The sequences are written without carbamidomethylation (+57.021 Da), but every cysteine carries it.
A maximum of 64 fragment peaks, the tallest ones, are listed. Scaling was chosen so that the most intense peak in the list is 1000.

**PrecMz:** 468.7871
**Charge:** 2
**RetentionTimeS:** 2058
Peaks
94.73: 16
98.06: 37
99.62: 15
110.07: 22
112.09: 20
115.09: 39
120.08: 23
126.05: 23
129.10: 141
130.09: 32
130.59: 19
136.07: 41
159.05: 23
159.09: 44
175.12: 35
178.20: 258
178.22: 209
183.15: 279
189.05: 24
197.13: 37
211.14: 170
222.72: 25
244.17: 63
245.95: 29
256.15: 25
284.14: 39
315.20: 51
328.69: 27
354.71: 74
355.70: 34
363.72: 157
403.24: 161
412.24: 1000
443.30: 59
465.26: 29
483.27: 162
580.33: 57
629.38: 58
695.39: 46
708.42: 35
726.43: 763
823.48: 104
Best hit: IPPWKAPK (confidence 99%)
Explained intensity: 71%
Bonds covered: 6 of 7
Specificity: one end was not made by the enzyme
Marked peaks: y7 2+ 412.24; y6 726.43; a2 183.15; b2 211.14; internal PWKA 483.27; y6 2+ 363.72; y1-H2O 129.10; y7 823.48; y2 244.17; y4 443.30; y5 629.38; internal PPWKA 580.33; y3 315.20; W immonium 159.09; internal PW 284.14; y1-NH3 130.09; internal PW-CO 256.15

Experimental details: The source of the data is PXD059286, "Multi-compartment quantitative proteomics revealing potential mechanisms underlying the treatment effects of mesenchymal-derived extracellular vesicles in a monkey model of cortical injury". Sample: Macaca mulatta. The sample: material: depleted plasma; health: cortical injury of primary motor cortex; time: 14 days after injury (before second infusion). Protein cleavage by trypsin. Fragmentation was carried out by HCD, with Orbitrap Fusion Lumos as the instrument.